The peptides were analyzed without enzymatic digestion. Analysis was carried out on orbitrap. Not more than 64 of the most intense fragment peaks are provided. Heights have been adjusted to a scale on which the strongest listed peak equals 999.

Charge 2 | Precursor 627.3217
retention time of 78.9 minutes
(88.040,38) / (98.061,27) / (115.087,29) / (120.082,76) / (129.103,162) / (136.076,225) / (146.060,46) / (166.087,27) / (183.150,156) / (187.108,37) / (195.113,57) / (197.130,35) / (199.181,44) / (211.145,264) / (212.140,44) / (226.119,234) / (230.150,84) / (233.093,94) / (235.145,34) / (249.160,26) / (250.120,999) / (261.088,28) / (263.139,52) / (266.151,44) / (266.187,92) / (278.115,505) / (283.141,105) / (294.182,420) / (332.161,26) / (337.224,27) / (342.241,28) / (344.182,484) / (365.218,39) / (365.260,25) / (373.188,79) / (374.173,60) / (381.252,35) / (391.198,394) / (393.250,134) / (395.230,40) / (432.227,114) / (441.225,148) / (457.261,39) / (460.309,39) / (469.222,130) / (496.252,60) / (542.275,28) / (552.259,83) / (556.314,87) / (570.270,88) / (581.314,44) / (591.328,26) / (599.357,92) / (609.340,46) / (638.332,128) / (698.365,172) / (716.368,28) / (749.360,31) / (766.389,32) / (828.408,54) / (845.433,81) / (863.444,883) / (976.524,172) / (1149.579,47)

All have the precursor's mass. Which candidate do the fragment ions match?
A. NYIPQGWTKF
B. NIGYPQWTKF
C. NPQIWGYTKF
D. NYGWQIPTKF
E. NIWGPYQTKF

A, namely NYIPQGWTKF.

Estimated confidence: very strong, 99%
Marked peaks: a2 = 250.120, y7 = 863.444, b2 = 278.115, y2 = 294.182, b3 = 391.198, int IP = 211.145, int PQ = 226.119, Y immonium = 136.076, int PQGWTK = 698.365, y8 = 976.524, int IP-CO = 183.150, int PQGW = 469.222, y5 = 638.332, y7^2 = 432.227, int PQG = 283.141, int PQGWT = 570.270, int TK = 230.150, y7-H2O = 845.433, b3-H2O = 373.188, F immonium = 120.082, b3-NH3 = 374.173, int TK-H2O = 212.140, y4 = 581.314, y3 = 395.230, y6 = 766.389, y6-NH3 = 749.360, b2-NH3 = 261.088, y1 = 166.087